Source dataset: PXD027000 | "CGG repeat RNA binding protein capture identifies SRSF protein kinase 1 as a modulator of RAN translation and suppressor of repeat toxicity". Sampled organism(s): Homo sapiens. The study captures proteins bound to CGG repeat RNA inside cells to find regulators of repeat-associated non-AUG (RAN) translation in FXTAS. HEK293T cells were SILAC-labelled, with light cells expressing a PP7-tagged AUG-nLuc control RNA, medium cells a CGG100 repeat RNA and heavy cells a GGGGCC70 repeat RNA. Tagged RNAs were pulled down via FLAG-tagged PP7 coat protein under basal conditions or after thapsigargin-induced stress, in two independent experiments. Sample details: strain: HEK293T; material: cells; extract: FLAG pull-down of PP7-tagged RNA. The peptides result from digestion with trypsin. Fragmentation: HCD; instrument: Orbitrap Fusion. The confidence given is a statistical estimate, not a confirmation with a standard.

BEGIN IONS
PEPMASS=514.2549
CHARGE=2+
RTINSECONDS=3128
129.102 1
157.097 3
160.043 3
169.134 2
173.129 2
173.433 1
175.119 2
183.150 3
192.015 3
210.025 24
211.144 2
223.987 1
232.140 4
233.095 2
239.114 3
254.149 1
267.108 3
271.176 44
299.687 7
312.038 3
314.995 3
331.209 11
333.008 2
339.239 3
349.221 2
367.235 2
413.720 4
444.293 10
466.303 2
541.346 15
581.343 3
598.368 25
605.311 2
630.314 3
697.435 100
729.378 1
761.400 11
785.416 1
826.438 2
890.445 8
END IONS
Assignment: HEGVFIC[+57.0215]R[+10.0083]
Probability correct: 0.45
Observed mass: 1026.495 Da
Ion assignments:
- 239.11: a2+
- 267.11: b2+
- 605.31: y4+
- 761.40: y6+
- 890.45: y7+